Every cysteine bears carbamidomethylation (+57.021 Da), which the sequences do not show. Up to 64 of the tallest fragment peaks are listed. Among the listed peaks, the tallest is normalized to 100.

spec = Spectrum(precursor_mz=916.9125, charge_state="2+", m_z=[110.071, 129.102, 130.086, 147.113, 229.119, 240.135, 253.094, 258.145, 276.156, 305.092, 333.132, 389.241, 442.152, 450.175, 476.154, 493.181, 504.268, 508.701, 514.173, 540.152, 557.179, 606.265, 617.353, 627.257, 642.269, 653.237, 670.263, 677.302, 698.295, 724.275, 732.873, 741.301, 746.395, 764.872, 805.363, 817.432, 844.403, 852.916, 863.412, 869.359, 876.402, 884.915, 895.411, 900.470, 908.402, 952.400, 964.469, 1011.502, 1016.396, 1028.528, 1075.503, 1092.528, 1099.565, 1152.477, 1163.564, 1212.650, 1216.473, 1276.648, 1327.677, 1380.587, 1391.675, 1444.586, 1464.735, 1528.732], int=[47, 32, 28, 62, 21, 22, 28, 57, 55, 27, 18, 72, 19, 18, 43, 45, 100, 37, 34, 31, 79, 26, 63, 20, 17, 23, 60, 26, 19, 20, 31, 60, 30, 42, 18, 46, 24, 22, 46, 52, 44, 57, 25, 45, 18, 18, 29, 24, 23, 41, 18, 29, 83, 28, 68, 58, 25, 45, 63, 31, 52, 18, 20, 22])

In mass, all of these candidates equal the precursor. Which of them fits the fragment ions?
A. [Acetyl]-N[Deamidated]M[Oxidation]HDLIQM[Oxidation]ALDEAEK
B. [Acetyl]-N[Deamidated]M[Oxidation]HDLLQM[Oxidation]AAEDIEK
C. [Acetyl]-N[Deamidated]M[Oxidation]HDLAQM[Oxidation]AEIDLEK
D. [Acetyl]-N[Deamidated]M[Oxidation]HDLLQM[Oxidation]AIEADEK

The answer is C.

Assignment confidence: 90%
Assigned peaks:
* 110.071 = immonium H
* 129.102 = y1-18
* 130.086 = y1-17
* 147.113 = y1
* 229.119 = internal DL
* 253.094 = internal HD
* 258.145 = y2-18
* 276.156 = y2
* 389.241 = y3
* 504.268 = y4
* 508.701 = b8(2+)
* 617.353 = y5
* 732.873 = y13-64(2+)
* 746.395 = y6
* 764.872 = y13(2+)
* 817.432 = y7
* 884.915 = precursor-64(2+)
* 900.470 = y8-64
* 908.402 = precursor-17(2+)
* 964.469 = y8
* 1016.396 = b8
* 1028.528 = y9-64
* 1075.503 = y9-17
* 1092.528 = y9
* 1099.565 = y10-64
* 1152.477 = b10-64
* 1163.564 = y10
* 1212.650 = y11-64
* 1216.473 = b10
* 1276.648 = y11
* 1327.677 = y12-64
* 1380.587 = b12-64
* 1391.675 = y12
* 1444.586 = b12
* 1464.735 = y13-64
* 1528.732 = y13